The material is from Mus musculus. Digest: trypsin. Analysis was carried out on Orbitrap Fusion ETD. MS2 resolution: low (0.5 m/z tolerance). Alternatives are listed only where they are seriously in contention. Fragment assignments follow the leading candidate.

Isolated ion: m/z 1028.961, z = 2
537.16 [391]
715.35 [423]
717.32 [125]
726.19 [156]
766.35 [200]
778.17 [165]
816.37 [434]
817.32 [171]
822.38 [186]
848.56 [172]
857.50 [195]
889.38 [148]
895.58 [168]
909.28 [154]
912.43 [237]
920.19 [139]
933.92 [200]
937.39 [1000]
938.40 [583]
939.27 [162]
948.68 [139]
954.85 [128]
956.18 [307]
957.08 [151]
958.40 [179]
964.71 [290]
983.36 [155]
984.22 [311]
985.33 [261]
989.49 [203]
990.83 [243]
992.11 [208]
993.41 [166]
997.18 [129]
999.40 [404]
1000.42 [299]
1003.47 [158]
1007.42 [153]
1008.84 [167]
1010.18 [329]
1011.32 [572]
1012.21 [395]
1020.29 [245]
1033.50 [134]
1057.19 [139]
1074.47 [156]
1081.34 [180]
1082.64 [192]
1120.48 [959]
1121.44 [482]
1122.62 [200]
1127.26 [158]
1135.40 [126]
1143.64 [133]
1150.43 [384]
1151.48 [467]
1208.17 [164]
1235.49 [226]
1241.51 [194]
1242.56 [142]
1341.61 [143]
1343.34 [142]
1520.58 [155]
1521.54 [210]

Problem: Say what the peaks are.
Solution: 537.16 [b4]; 816.37 [y7]; 817.32 [y7 M+1]; 822.38 [b6]; 937.39 [b7]; 938.40 [b7 M+1]; 958.40 [y8-H2O]; 1007.42 [b8-NH3]; 1033.50 [y9]; 1081.34 [b9]; 1120.48 [y10]; 1121.44 [y10 M+1]; 1235.49 [y11]; 1241.51 [b10]; 1242.56 [b10 M+1]; 1520.58 [y13]

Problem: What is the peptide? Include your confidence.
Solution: HRQDWVDSGC(+57.02)PEEVQSK (confidence 0.99)

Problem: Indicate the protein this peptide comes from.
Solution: Plexin domain-containing protein 2 (Plxdc2, Q9DC11), residues 362 to 378.

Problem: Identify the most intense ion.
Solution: The ion observed at m/z 937.39 is b7. It represents the first 7 residues (HRQDWVD), charge 1+.